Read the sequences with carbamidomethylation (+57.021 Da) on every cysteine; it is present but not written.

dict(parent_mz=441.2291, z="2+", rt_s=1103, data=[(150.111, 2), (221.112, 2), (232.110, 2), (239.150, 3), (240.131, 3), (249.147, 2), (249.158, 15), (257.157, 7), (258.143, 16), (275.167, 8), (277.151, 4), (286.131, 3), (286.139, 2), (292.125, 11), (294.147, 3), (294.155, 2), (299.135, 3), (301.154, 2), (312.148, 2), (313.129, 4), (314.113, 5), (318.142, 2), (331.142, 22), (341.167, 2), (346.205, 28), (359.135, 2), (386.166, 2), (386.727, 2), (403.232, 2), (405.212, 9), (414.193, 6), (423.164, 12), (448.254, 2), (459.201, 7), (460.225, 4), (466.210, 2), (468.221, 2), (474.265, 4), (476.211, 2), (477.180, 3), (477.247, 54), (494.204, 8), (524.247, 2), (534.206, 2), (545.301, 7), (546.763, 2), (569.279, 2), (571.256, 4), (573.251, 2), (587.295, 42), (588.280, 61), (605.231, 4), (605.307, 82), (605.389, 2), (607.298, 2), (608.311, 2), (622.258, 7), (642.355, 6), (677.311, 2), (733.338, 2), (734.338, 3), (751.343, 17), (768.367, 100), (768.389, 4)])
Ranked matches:
* LYQMAQK | 0.99
PTMs: none
Chemical formula: C39H64N10O11S
Error: -4.6 ppm
Matched intensity: 72%
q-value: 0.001
Organism: Caulobacter vibrioides
Neutral mass: 880.444 Da
Explained peaks: y2 (275.167), y3 (346.205), y4 (477.247), y5 (605.307), y6 (768.367), b2 (277.151), b3 (405.212), b5 (607.298), y2-H2O (257.157), y2-NH3 (258.143), y4-NH3 (460.225), y5-NH3 (588.280), y6-NH3 (751.343), a2 (249.158), int YQ (292.125), int QMA (331.142), int QMAQ (459.201), int YQMA (494.204)

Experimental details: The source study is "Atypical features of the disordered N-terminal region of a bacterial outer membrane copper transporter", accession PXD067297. organism=Caulobacter vibrioides NA1000. Conditions of this sample: strain: NA1000; medium: PYE. Digestion protease: trypsin. The instrument was timsTOF Pro.